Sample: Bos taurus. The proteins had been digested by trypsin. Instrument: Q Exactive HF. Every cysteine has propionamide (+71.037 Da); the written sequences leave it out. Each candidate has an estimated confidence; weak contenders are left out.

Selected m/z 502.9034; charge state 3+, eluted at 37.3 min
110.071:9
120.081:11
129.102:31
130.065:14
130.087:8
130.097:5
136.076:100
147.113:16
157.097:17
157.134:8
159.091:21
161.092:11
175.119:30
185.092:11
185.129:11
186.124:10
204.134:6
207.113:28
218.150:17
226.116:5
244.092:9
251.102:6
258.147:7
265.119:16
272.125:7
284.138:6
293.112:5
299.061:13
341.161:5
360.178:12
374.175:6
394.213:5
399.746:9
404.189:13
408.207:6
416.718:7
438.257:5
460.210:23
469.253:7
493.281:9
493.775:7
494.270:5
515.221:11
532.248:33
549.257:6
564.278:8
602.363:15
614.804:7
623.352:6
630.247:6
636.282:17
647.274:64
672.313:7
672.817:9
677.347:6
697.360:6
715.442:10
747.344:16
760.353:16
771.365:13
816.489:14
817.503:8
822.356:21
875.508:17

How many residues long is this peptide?
Peptide length = 12 residues.

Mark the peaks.
- 175.119: y1
- 404.189: y3
- 532.248: y4
- 647.274: y5
- 760.353: y6
- 614.804: y10^2+
- 672.313: y11^2+
- 747.344: b6
- 374.175: b6^2+
- 515.221: y4-17
- 630.247: y5-17
- 251.102: a2
- 341.161: internal-GPW
- 469.253: internal-KGPW
- 136.076: Y immonium
- 159.091: W immonium
- 672.817: y11^2+ iso1

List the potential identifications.
YDKGPWLDQNDR (confidence 99%)

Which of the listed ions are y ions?
y1, y3, y4, y5, y6, y10 and y11.

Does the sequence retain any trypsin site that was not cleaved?
1 (after K3).

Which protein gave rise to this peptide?
NADH dehydrogenase [ubiquinone] 1 alpha subcomplex subunit 10, mitochondrial (NDUFA10, P34942), residues 266 to 277.

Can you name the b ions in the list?
b6.